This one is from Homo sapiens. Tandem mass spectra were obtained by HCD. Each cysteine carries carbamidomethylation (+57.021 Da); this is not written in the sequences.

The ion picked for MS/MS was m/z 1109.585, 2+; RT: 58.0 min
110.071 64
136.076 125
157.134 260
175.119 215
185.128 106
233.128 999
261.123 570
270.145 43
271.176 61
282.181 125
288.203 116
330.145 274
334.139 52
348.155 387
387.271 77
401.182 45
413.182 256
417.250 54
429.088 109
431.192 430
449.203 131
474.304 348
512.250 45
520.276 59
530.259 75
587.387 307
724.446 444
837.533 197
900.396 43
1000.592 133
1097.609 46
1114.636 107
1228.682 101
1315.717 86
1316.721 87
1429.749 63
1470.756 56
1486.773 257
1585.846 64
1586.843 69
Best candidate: ALPYSTVGNSNNYLHLSVLR
Est. probability: 99%
PTMs: none
Molecular formula: C99H156N28O30
Monoisotopic mass: 2217.1542 Da
Bonds covered: 16 of 19
Protein match: Complement C3 (C3, P01024)
Residues: 443-462
Taxon: Homo sapiens
Neutral mass: 2217.155 Da
Fragment matches:
233.128,int(PY-CO)
261.123,int(PY)
724.446,y6
348.155,int(PYS)
474.304,y4
587.387,y5
330.145,int(PYS-H2O)
157.134,a2
1486.773,y13
175.119,y1
837.533,y7
1000.592,y8
449.203,int(PYST)
282.181,b3
136.076,Y immonium
288.203,y2
1114.636,y9
185.128,b2
1228.682,y10
1316.721,y11 13C
1315.717,y11
387.271,y3
1586.843,y14 13C
1585.846,y14
110.071,H immonium
1429.749,y12
271.176,y2-NH3
1097.609,y9-NH3